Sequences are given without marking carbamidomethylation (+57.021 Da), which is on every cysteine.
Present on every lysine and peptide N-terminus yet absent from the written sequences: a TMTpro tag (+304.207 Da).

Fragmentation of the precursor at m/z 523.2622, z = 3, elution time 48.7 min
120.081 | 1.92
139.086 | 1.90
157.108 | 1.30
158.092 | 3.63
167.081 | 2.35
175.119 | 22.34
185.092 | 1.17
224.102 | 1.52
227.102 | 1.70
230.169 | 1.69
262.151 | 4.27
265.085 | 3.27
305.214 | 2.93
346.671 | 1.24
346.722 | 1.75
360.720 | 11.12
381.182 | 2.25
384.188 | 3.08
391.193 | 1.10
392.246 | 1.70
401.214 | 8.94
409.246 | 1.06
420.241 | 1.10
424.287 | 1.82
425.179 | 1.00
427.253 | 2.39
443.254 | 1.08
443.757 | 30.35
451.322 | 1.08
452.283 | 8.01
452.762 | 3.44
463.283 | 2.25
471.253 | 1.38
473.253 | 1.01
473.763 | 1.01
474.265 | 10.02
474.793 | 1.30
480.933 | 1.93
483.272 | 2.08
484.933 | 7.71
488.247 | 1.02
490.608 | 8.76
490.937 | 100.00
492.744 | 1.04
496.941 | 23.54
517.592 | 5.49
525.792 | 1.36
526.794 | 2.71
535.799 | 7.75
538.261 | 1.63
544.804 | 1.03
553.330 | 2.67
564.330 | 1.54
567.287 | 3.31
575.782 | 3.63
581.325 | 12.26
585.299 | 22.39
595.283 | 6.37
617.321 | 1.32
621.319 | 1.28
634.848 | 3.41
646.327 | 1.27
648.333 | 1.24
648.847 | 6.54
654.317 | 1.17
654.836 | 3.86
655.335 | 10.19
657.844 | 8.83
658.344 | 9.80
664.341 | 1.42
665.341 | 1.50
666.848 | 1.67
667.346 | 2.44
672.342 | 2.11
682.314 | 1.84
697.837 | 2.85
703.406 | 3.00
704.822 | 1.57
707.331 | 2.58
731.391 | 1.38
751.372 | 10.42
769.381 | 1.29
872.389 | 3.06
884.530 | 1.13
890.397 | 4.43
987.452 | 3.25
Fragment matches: {"y1": 175.12, "b2": 581.33, "b1": 452.28, "y5": 595.28, "y8": 890.40, "y2": 262.15, "y1-NH3": 158.09, "y9": 987.45, "y8-H2O": 872.39, "tag ion": 305.21, "a2": 553.33, "y7(2+)": 381.18, "Imm-F": 120.08, "a1": 424.29, "y4": 538.26, "y1-H2O": 157.11, "y6(2+)": 346.67, "y3": 391.19}
Leading candidate: FEPES(-h2o)PGFESR (85%)
Precursor error: +0.5 ppm | Share of listed intensity explained: 18% | Bonds covered: 10 of 10 | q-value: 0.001 | Source protein: Zinc finger protein 768 (ZNF768, Q9H5H4) | Residues: 79-89 | Organism: Homo sapiens | Order not shown by the fragments: none

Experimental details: The sample is from Homo sapiens. Sample conditions: run type: fraction series; extract: Fe-NTA phosphopeptide enrichment; fraction: 9. The protease here was trypsin. Instrument and fragmentation method: Orbitrap Ascend, HCD.